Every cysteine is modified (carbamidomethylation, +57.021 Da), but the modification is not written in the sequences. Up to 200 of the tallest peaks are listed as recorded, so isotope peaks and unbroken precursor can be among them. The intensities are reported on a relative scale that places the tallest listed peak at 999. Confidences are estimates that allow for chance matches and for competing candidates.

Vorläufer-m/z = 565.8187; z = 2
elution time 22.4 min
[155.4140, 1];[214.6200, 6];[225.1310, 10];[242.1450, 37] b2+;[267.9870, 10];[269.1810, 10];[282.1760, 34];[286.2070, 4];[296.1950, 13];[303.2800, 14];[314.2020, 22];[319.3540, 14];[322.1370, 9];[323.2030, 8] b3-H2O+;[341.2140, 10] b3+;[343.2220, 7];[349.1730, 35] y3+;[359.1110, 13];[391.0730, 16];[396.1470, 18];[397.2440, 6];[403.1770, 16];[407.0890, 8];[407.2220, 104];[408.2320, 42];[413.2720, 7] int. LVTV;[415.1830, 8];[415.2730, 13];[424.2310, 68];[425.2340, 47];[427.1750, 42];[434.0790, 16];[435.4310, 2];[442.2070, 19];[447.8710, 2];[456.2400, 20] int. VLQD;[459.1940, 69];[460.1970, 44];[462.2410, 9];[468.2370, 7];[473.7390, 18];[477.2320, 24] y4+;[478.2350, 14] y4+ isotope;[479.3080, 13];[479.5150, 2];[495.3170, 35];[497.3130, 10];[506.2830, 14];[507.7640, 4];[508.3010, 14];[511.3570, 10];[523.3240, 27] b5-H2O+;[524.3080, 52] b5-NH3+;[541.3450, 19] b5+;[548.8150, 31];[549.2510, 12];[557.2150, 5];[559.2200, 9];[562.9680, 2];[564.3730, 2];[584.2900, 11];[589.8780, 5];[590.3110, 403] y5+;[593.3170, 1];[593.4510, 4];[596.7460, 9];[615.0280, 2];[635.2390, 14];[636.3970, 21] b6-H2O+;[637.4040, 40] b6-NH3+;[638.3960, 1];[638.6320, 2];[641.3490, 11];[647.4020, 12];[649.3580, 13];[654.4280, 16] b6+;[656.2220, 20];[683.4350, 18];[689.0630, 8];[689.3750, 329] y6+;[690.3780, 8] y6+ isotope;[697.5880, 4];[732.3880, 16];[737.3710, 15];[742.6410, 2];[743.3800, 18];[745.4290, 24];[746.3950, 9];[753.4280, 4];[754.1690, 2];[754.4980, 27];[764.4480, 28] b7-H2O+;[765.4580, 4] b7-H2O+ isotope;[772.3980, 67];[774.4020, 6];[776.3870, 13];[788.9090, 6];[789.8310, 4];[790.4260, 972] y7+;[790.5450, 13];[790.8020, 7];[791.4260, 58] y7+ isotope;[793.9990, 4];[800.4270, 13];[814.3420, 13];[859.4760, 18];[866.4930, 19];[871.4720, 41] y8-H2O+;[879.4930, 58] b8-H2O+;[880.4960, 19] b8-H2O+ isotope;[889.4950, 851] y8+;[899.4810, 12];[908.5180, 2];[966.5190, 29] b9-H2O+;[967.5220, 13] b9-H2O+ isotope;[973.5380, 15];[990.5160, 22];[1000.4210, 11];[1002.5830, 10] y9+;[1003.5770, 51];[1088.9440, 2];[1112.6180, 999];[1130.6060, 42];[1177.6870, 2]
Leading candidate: QLVTVLQDSK [99%]
Precursor error: -10.1 ppm
Cleavages seen: 7 of 9
Taxon: Periconia digitata
Measured neutral mass: 1129.623 Da
Termini: one end was not made by the enzyme

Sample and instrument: This one is from Periconia digitata. Sample details: strain: Y3 (CNCM I-4278); material: mycelium. The enzyme used for digestion was trypsin. Instrument | timsTOF Pro.